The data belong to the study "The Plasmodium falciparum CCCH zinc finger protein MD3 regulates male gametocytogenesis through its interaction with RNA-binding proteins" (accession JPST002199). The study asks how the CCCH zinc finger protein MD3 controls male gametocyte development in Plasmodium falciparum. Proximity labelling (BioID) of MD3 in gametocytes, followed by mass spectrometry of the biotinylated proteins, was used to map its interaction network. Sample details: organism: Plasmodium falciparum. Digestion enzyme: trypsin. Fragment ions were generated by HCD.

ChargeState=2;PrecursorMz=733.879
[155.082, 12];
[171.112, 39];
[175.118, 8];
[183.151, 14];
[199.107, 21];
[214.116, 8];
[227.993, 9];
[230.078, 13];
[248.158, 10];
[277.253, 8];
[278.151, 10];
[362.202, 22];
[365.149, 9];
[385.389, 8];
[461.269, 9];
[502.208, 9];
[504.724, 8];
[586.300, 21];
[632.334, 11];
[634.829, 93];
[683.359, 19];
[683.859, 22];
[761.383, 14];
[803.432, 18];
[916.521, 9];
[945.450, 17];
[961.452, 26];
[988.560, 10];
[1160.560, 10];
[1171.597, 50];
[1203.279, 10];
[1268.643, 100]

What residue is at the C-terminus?
That is arginine (R).

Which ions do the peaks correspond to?
175.118 (y1) | 632.334 (y6) | 761.383 (y7) | 961.452 (y9) | 1171.597 (y11) | 586.300 (y11 2+) | 1268.643 (y12) | 634.829 (y12 2+) | 683.359 (y13 2+) | 199.107 (b2) | 278.151 (b3-H2O) | 171.112 (a2) | 683.859 (y13 2+ 13C)

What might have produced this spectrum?
TPPPLAEEEGLASR
Probability: 99%

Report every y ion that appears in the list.
y1, y6, y7, y9, y11, y12 and y13.